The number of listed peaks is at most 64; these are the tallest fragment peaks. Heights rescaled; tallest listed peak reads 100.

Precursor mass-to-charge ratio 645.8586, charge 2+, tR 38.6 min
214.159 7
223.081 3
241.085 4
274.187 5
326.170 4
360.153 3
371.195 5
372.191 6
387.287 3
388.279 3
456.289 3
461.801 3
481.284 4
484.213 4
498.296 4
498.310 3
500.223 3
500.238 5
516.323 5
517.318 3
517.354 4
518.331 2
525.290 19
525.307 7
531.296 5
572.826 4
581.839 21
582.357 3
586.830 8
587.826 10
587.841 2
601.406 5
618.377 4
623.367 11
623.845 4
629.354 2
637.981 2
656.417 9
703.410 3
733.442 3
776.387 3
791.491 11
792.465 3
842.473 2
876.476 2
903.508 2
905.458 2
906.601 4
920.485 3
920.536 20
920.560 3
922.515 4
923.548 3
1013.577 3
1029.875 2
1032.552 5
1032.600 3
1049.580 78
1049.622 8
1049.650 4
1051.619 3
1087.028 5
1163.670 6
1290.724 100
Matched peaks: 274.19: y2 +VR; 516.32: y4 +EL; 791.49: y6 +FK; 920.54: y7 +E; 1049.58: y8 +E; 525.29: y8 2+; 581.84: y9 2+ +L; 371.20: b3 +(+57.02)-ALE; 500.24: b4 +E; 498.31: y4-H2O; 903.51: y7-NH3; 1032.55: y8-NH3; 572.83: y9-H2O 2+; 214.16: a2; 1290.72: precursor
Proposed peptide: (+57.02)-ALEEFKELVR
Confidence: fair
Observed mass: 1289.703 Da

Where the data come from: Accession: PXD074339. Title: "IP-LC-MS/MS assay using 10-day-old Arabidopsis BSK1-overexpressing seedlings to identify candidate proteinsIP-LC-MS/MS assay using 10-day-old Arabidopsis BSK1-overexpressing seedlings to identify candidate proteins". The specimen is from Arabidopsis thaliana. Sample conditions: material: seedlings; time: 10 days; extract: anti-GFP immunoprecipitation. The enzyme used for digestion was trypsin. Measured on timsTOF Pro (CID).